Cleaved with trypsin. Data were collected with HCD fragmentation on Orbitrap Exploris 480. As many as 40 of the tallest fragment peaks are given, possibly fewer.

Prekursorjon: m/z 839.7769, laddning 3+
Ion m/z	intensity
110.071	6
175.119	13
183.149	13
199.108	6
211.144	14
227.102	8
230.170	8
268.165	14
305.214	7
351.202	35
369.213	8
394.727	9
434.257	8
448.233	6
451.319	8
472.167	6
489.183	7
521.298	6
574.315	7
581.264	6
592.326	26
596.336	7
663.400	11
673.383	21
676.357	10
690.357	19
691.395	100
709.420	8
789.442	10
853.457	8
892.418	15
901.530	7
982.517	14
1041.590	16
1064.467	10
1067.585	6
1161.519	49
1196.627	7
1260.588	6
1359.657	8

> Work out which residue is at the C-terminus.
R (arginine).

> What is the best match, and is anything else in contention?
[+304.2071]-EASVPLGTVVVPGDSDLELC[+57.0215]R
Reliability: 99%

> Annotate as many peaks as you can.
175.119 y1 +R
448.233 y3 +LC[+57.0215]
690.357 y5 +LE
892.418 y7 +SD
1064.467 y9 +GD
1161.519 y10 +P
581.264 y10²⁺
1260.588 y11 +V
1359.657 y12 +V
434.257 b1 +[+304.2071]-E
592.326 b3 +AS
691.395 b4 +V
901.530 b6 +PL
574.315 b3-H2O
673.383 b4-H2O
1041.590 b8-H2O
663.400 a4
183.149 internal-PL-CO
211.144 internal-PL
268.165 internal-PLG
369.213 internal-PLGT
472.167 internal-PGDSD
305.214 whole tag

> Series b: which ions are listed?
b1, b3, b4 and b6.